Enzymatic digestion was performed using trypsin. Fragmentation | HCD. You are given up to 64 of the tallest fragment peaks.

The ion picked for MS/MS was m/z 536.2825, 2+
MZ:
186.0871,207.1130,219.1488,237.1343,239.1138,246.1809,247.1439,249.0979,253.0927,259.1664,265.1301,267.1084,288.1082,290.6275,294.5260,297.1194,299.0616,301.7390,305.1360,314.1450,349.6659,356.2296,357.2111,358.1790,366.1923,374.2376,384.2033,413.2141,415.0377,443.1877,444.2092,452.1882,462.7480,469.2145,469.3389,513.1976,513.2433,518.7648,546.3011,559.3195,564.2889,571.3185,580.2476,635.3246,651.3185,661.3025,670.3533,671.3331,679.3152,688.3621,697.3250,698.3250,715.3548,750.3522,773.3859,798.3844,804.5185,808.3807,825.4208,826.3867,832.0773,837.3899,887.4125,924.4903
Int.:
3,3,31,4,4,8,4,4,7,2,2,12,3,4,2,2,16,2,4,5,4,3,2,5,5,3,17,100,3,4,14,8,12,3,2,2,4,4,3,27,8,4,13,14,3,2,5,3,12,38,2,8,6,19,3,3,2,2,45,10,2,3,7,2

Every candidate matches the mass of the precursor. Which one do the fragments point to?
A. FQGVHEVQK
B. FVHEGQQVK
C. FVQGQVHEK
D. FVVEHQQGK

(B)
For the b and y ions, the match counts are 5 for A, 14 for B, 5 for C and 5 for D.

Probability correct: 99%
Labelled peaks:
186.0871: internal GQ
219.1488: a2
237.1343: internal VH
239.1138: internal HE-28
246.1809: y2
247.1439: b2
249.0979: internal HE-18
267.1084: internal HE
314.1450: internal GQQ
349.6659: b6^2
356.2296: y3-18
357.2111: y3-17
366.1923: b3-18
374.2376: y3
384.2033: b3
413.2141: y7^2
443.1877: internal EGQQ
452.1882: internal HEGQ
462.7480: y8^2
513.2433: b4
559.3195: y5
670.3533: y6-18
671.3331: y6-17
688.3621: y6
698.3250: b6
798.3844: a7
808.3807: b7-18
825.4208: y7
826.3867: b7
924.4903: y8